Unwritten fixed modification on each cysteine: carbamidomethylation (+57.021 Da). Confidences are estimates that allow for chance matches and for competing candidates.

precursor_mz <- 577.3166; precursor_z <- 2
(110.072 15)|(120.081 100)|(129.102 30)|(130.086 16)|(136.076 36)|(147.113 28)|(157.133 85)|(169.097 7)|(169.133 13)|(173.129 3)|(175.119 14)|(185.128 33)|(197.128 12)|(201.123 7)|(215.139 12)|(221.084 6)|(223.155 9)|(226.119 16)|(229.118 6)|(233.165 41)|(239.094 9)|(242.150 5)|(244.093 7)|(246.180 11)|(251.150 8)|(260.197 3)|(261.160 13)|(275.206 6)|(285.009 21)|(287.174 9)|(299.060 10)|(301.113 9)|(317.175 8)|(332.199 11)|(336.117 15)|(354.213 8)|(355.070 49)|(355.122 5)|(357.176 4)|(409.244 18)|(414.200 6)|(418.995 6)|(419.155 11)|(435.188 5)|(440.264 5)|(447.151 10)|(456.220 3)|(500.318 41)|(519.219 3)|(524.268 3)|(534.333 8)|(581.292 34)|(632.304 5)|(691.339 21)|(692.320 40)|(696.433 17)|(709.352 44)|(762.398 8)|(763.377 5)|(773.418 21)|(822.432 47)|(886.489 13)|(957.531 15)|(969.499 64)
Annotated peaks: y1 = 147.113, y2 = 246.180, y3 = 409.244, y4 = 524.268, y5 = 581.292, y6 = 709.352, y7 = 822.432, y8 = 969.499, b2 = 185.128, b3 = 332.199, y1-H2O = 129.102, y1-NH3 = 130.086, y6-H2O = 691.339, y6-NH3 = 692.320, a2 = 157.133, int IF-CO = 233.165, int LQ = 242.150, int IF = 261.160, int QGD = 301.113, int GDY = 336.117, int LQGD = 414.200, int GDYV = 435.188, imm. F = 120.081, imm. Y = 136.076
Top candidate: AIFLQGDYVK (prob. 99%)
Elemental formula: C55H84N12O15 | Calculated mass: 1152.6179 Da | Mass error: +0.6 ppm | Share of listed intensity explained: 62% | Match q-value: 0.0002 | Protein: LOW QUALITY PROTEIN: nidogen-2 (LOC408797, A0A7M7L2C4) | Protein's organism: Apis mellifera | Order taken from the database: A1-I2

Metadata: Species: Apis mellifera. The peptides result from digestion with trypsin. Tandem mass spectra were obtained on Q Exactive.